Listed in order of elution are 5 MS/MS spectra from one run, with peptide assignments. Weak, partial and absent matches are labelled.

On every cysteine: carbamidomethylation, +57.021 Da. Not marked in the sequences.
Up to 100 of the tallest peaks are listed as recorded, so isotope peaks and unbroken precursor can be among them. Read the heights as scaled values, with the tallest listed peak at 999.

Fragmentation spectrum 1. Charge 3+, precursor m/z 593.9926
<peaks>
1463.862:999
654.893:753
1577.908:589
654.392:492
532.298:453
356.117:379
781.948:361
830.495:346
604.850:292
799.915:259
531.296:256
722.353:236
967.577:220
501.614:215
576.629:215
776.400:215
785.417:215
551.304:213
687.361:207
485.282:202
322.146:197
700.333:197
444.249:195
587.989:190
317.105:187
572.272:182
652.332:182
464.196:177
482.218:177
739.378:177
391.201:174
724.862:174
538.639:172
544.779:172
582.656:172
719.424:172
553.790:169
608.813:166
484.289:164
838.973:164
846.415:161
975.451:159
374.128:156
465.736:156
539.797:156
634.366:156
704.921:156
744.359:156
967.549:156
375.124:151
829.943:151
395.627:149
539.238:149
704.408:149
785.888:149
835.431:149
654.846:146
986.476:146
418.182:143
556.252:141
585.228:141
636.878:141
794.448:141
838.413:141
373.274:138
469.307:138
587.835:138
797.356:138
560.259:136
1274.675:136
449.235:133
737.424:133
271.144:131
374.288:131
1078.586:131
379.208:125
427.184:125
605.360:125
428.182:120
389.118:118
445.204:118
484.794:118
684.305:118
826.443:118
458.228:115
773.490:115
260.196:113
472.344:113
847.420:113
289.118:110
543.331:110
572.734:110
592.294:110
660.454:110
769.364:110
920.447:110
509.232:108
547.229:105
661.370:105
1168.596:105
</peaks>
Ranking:
1) DSNGVVLQHGDSVVLIK, probability 0.99
Matched intensity: 32%
Matched peaks:
y(14) 1463.862
y(12)^2 iso1 654.893
y(15) 1577.908
y(12)^2 654.392
b(4)-18 356.117
y(8) 830.495
y(11)^2 604.850
parent-18^3 587.989
b(3) 317.105
b(6) 572.272
y(9)^2 484.289
b(4) 374.128
y(10)-17^2 539.797
y(9) 967.549
y(3) 373.274
y(10)-17 1078.586
int. LQH 379.208
y(9)^2 iso1 484.794
y(7) 773.490
y(2) 260.196
y(4) 472.344
a(3) 289.118

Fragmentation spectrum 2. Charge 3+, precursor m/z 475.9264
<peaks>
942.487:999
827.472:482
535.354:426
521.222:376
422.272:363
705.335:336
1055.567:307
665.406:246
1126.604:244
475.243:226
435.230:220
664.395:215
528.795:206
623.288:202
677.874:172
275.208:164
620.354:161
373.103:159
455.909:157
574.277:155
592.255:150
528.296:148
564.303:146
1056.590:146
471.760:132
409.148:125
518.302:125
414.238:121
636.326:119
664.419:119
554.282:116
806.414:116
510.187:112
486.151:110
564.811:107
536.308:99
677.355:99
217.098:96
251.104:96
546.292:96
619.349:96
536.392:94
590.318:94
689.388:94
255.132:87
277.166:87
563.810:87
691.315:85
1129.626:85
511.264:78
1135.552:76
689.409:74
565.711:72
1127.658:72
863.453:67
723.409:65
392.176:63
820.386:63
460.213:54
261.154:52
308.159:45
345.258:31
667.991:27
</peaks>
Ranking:
1) ADIALDYEIFKK, probability 0.99
Matched intensity: 45%; Species: Flavobacterium johnsoniae
Matched peaks:
y(7) 942.487
y(6) 827.472
y(4) 535.354
int. LDYE 521.222
y(3) 422.272
y(8) 1055.567
y(9) 1126.604
y(5) 664.395
y(11)^2 677.874
y(2) 275.208
y(10)^2 620.354
y(8)^2 528.296
y(7)^2 471.760
y(6)^2 414.238
y(9)^2 563.810

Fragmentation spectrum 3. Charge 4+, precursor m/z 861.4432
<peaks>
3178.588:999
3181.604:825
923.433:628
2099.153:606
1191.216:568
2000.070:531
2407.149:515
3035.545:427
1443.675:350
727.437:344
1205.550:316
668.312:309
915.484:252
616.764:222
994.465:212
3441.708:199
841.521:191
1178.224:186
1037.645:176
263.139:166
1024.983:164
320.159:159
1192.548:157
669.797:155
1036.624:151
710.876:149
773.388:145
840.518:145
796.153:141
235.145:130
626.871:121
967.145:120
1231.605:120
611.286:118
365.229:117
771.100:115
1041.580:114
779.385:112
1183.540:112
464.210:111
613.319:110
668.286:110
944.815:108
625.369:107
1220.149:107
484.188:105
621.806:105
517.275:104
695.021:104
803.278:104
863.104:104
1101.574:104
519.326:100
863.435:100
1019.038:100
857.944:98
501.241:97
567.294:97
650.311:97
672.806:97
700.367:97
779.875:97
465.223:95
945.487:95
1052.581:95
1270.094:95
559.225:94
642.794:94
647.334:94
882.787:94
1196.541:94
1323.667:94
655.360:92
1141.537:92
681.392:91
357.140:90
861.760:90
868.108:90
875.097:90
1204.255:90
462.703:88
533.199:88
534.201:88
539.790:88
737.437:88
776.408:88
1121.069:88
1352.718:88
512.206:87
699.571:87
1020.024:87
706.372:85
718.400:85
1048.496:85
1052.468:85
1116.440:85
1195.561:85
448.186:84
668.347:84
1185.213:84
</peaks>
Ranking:
1) TGDTLCDEKNPIVLESM(+15.99)KFPDPVIGIAIEPK, probability 0.60
2) another sequence or form, probability 0.40
Matched peaks:
b(29)-18 3181.604
y(19) 2099.153
y(18) 2000.070
b(21) 2407.149
b(13) 1443.675
y(7) 727.437
y(10) 1036.624
y(8) 840.518
y(19)-17^2 1041.580
b(12)^2 672.806
b(10)-17^2 559.225
b(4)-18 357.140
int. CDEK 533.199
b(10)-18 1116.440
b(21)-17^2 1195.561
Likely also present: YVGSGFSVGLQGSVNKIDKYVTFAPSAPGHDSR [z=4] - b(2) 263.139, b(3) 320.159, b(6) 611.286, y(6) 668.312, y(9) 923.433, y(10) 994.465, y(11) 1141.537, y(31) 3178.588

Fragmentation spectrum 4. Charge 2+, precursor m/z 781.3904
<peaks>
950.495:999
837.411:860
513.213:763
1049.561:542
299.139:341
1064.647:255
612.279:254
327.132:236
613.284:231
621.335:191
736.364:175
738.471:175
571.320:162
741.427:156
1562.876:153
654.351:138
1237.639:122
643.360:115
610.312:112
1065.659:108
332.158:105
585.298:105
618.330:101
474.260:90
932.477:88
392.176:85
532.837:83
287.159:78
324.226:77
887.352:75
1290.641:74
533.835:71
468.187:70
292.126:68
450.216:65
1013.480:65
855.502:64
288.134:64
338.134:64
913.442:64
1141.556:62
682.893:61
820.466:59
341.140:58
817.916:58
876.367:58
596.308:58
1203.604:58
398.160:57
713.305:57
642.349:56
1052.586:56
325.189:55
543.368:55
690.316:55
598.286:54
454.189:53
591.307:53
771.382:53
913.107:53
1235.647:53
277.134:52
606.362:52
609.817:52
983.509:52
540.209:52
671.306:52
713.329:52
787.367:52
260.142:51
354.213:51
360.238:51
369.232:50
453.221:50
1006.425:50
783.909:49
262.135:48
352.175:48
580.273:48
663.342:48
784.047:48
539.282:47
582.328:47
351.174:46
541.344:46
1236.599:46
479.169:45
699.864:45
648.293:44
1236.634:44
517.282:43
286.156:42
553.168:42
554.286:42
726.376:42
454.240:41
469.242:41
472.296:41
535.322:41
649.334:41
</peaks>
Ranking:
1) YYWVITDFDIAR, probability 0.99
Matched intensity: 45%
Matched peaks:
y(8) 950.495
y(7) 837.411
b(3) 513.213
y(9) 1049.561
a(2) 299.139
b(4) 612.279
b(2) 327.132
y(5) 621.335
y(6) 736.364
y(10)^2 618.330
y(4) 474.260
y(8)-18 932.477
y(10) 1235.647
y(10)-17^2 609.817
y(11)^2 699.864
int. WV 286.156

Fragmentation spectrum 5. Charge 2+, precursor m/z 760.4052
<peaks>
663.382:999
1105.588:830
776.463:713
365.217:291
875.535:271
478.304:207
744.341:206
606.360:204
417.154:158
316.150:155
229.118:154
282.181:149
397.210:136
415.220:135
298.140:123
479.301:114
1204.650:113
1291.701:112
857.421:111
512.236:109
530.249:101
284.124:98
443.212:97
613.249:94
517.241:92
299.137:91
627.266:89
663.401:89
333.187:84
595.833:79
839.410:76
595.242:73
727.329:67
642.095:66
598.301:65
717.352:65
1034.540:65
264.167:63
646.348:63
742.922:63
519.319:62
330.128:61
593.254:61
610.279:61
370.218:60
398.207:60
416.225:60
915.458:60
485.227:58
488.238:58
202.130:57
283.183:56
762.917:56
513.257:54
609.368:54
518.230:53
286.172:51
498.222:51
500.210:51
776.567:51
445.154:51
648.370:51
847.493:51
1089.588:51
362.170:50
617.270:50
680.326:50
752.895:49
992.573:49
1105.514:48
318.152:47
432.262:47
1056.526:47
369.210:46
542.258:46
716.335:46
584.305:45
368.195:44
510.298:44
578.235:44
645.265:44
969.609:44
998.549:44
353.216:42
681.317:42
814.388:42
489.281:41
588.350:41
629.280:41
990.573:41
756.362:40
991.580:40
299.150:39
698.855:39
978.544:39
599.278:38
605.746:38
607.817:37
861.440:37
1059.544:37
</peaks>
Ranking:
1) DLSVDDVIGQLFAK, probability 0.99
Matched intensity: 57%; Species: Flavobacterium johnsoniae
Matched peaks:
y(6) 663.382
y(10) 1105.588
y(7) 776.463
y(3) 365.217
y(8) 875.535
y(4) 478.304
b(7) 744.341
y(5) 606.360
b(3) 316.150
b(2) 229.118
b(4)-18 397.210
b(4) 415.220
b(3)-18 298.140
y(11) 1204.650
y(12) 1291.701
b(8) 857.421
b(5)-18 512.236
b(5) 530.249
int. DDVI 443.212
b(6)-18 627.266
b(8)-18 839.410
y(12)^2 646.348
int. VDD 330.128
b(4) iso1 416.225
b(6) 645.265
y(9) 990.573
y(9) iso1 991.580

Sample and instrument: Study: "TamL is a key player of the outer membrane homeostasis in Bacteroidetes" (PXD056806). Species sampled: Flavobacterium johnsoniae. Sample details: medium: CYE medium. The proteins were cleaved with trypsin. Instrument: timsTOF Pro.